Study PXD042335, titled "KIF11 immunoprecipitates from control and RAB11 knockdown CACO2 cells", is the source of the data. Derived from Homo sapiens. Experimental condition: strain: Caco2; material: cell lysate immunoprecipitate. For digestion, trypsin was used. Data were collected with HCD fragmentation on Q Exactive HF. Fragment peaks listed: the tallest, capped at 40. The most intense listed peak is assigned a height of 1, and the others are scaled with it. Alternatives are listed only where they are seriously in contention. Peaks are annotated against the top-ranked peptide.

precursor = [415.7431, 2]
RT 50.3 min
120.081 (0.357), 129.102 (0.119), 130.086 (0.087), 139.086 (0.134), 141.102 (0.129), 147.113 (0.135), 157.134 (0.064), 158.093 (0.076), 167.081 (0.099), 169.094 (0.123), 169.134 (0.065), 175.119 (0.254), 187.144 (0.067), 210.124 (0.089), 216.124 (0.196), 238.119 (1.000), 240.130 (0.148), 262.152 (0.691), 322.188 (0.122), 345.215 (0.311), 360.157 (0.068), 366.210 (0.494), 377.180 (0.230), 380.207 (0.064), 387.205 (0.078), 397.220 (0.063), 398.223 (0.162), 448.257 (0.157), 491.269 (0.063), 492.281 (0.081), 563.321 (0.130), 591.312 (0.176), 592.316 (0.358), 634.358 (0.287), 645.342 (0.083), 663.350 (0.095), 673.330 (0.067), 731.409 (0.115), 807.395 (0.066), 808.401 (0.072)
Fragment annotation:
m/z 147.113: y1
m/z 345.215: y3
m/z 492.281: y4
m/z 563.321: y5
m/z 634.358: y6
m/z 731.409: y7
m/z 366.210: y7^2
m/z 129.102: y1-H2O
m/z 130.086: y1-NH3
m/z 169.134: a2
m/z 387.205: internal PAAF
m/z 120.081: immonium F
Candidate sequences:
  VPAAFPTK - firm, 99%
Molecular formula: C40H63N9O10 | Calculated monoisotopic mass: 829.4698 Da | Error: +2.2 ppm | Matched intensity: 31% | Cleavages seen: 6 of 7 | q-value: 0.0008 | Source protein: Protein FAM83H (FAM83H, Q6ZRV2) | Residues: 632-639 | Protein's organism: Homo sapiens | Residues whose order the peaks leave open: P6-T7